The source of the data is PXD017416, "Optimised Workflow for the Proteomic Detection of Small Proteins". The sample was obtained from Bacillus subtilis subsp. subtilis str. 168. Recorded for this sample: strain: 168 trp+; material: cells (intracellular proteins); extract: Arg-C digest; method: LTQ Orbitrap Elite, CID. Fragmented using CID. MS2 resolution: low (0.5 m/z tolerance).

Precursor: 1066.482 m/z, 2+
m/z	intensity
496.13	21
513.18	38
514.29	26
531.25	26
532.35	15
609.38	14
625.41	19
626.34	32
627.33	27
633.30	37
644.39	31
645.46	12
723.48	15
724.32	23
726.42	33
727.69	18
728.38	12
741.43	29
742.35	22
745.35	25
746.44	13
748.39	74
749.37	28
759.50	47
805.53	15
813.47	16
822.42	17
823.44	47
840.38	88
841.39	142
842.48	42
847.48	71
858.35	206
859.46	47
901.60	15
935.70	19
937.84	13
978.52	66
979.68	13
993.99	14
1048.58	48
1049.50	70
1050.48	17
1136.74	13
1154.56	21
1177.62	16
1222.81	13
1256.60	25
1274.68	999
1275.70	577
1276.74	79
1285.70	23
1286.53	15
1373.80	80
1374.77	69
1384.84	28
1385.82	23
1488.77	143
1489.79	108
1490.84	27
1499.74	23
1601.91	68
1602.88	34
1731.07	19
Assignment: SENAEIDVPQAMVDTELDR
How sure: firm
Formula: C87H142N24O36S
Monoisotopic mass: 2130.9739 Da
Share of listed intensity explained: 84%
Bond coverage: 9 of 18
Source protein: Trigger factor (tig, P80698)
Peptide ends: one end was not made by the enzyme
Stretches of unproven order: S1-E5, P9-Q10, T15-R19
Peaks accounted for: y5 (633.30), y6 (748.39), y7 (847.48), y8 (978.52), y9 (1049.50), y11 (1274.68), y12 (1373.80), y13 (1488.77), y14 (1601.91), b5 (531.25), b6 (644.39), b7 (759.50), b8 (858.35), b11 (1154.56), b12 (1285.70), b13 (1384.84), b14 (1499.74), y11-18 (1256.60), b5-18 (513.18), b6-18 (626.34), b7-18 (741.43), b8-18 (840.38), b8-17 (841.39), b6 13C (645.46), y6 13C (749.37), b8-17 13C (842.48), b8 13C (859.46), y8 13C (979.68), y9 13C (1050.48), y11 13C (1275.70), b12 13C (1286.53), y12 13C (1374.77), b13 13C (1385.82), y13 13C (1489.79), y14 13C (1602.88)